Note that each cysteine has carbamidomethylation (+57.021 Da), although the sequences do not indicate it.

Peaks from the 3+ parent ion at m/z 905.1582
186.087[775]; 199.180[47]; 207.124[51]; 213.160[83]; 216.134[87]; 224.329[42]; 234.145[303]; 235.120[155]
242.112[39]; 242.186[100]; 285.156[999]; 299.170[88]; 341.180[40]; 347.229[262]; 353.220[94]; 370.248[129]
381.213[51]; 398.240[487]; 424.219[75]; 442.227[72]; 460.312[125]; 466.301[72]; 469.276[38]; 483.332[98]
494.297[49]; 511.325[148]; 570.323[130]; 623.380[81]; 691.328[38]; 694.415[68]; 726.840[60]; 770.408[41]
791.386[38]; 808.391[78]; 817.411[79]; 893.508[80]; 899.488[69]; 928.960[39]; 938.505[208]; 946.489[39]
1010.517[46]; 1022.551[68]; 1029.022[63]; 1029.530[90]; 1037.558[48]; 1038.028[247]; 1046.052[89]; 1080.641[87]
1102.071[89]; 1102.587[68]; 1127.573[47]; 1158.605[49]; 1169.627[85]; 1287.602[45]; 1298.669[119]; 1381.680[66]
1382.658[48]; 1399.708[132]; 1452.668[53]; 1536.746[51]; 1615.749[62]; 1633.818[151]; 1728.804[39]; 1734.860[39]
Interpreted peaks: y2 234.145 | y3 347.229 | y4 460.312 | y5 623.380 | y6 694.415 | y8 893.508 | y9 1022.551 | y10 1169.627 | y11 1298.669 | y12 1399.708 | y13 1536.746 | y14 1633.818 | y14^2+ 817.411 | y15 1734.860 | y19^2+ 1038.028 | y20^2+ 1102.071 | y21^2+ 1158.605 | b2 186.087 | b3 285.156 | b4 398.240 | b5 511.325 | b11 1080.641 | b18^2+ 946.489 | b19^2+ 1010.517 | b20^2+ 1046.052 | b21^2+ 1127.573 | y2-18 216.134 | y12-18 1381.680 | y19-18^2+ 1029.022 | y19-17^2+ 1029.530 | b4-17 381.213 | b5-17 494.297 | a4 370.248 | a5 483.332 | p-17^3+ 899.488 | int(PH-28) 207.124 | int(VI) 213.160 | int(PH) 235.120 | int(PGS) 242.112 | int(IK) 242.186 | int(PGSV) 341.180 | int(PGSVT) 442.227
Sequence: GQVIIKPGSVTPHTEFEAQAYILSK
Assignment confidence: almost certain
Precursor mass error: +1.5 ppm; Intensity explained: 80%; Bond coverage: 19 of 24; From protein: Elongation factor Tu (tuf, A0ABY6ICY7); Organism: Streptomyces peucetius; Precursor neutral mass: 2712.453 Da

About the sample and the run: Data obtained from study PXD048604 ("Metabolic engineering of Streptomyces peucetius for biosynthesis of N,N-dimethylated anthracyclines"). The sample material stems from Streptomyces peucetius subsp. caesius. The protease here was trypsin. Fragmentation by HCD; spectra measured on Q Exactive HF.